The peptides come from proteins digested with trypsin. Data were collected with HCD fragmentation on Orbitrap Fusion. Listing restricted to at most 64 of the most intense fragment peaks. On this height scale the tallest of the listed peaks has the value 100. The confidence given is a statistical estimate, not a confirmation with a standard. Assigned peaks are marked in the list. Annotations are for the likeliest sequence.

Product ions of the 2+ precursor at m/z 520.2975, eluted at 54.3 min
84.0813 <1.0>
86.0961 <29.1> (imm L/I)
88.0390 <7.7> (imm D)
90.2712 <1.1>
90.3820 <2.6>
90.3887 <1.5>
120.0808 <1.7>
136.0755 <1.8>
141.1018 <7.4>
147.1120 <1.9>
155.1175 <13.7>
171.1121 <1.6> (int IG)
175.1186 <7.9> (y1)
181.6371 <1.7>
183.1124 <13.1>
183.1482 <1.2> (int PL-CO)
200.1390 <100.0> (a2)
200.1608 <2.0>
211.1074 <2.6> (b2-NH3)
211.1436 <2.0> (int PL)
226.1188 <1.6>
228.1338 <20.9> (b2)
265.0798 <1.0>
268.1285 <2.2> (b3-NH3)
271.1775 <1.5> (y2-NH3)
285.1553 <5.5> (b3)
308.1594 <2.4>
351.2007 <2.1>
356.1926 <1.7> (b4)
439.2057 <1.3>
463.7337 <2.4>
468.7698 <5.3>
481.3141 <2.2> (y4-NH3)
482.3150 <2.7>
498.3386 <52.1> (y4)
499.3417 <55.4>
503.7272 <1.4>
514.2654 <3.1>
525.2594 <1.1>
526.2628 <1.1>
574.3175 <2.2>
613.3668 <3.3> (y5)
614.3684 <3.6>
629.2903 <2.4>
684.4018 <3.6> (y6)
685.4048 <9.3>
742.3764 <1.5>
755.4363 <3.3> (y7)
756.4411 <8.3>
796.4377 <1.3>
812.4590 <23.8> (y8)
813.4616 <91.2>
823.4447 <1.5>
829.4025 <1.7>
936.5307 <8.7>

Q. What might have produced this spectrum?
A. NIGAADPLIR, probability 99%

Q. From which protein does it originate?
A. Helicase ATP-binding domain-containing protein (AXX17_At5g33380, A0A178UJD5), residues 648 to 657 (not unique: other genes encoding it, 4).

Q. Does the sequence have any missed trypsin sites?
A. None were missed.

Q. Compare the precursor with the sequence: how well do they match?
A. A theoretical m/z of 520.2984 puts the error at -1.7 ppm.

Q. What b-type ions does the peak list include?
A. b2, b3 and b4.